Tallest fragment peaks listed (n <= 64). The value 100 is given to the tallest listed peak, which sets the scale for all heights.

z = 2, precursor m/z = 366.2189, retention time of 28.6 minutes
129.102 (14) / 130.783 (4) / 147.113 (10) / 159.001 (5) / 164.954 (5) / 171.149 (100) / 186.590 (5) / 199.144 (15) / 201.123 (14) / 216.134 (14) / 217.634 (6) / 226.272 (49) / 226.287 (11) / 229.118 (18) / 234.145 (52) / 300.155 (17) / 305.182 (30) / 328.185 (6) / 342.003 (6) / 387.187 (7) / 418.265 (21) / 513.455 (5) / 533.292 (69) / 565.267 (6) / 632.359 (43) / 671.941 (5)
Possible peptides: {"VVDLASK": "confident, 99%"}
Modifications: none | Elemental formula: C32H58N8O11 | Precursor error: +1.0 ppm | Explained intensity: 80% | Backbone bonds with an ion: 6 of 6 | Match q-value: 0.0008 | Protein: RNA helicase (CHLRE_04g223850v5, A8IT25) | Protein positions: 160-166
Peaks accounted for: 129.102 is y(1)-H2O, 147.113 is y(1), 171.149 is a(2), 199.144 is b(2), 201.123 is y(4)-NH3++, 216.134 is y(2)-H2O, 229.118 is internal DL, 234.145 is y(2), 300.155 is internal DLA, 305.182 is y(3), 328.185 is internal VDL, 387.187 is internal DLAS, 418.265 is y(4), 533.292 is y(5), 632.359 is y(6)

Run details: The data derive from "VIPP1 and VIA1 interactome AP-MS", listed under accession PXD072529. Species listed for the study: Synechocystis sp. PCC 6803 and Chlamydomonas reinhardtii. Sample details: extract: co-immunoprecipitation eluate, in-gel trypsin digest. Proteins were proteolysed with trypsin. MS2 fragmentation method: HCD.